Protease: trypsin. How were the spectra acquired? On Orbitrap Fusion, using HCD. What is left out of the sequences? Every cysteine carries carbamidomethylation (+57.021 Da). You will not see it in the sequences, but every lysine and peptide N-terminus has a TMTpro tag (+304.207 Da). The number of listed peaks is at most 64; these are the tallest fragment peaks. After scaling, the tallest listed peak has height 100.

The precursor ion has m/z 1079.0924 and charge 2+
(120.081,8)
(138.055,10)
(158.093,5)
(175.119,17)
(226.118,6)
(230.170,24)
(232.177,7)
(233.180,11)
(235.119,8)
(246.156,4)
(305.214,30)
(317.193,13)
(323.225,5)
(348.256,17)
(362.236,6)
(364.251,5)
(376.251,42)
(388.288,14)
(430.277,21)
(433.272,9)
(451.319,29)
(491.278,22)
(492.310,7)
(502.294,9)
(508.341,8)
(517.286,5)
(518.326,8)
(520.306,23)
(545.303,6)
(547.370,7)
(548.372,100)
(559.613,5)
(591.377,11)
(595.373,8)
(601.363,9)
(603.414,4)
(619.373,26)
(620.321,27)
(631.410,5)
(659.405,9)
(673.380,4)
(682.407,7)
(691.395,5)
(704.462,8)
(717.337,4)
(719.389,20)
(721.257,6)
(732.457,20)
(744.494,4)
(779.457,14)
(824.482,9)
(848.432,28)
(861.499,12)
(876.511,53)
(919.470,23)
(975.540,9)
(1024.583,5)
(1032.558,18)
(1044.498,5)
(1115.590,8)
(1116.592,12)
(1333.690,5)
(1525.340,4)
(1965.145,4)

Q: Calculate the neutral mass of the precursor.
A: Evaluating 2 × (m/z − 1.00728) gives 2156.170 Da.

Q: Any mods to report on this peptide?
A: Modifications to report: none.

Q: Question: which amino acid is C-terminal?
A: K = lysine.

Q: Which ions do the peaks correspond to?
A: 120.081 = immonium F, 305.214 = tag ion, 348.256 = a1, 376.251 = b1, 433.272 = b2, 451.319 = y1, 492.310 = a3, 502.294 = b3-H2O, 520.306 = b3, 548.372 = y2, 591.377 = a4, 601.363 = b4-H2O, 619.373 = b4, 659.405 = y3-H2O, 704.462 = a5, 732.457 = b5, 824.482 = y4, 861.499 = b6, 975.540 = b7, 1032.558 = b8, 1333.690 = b11

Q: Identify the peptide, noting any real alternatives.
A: AGSVLENGVSDFEPK
Confidence in the match: firm

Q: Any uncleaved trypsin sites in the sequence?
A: Zero missed sites.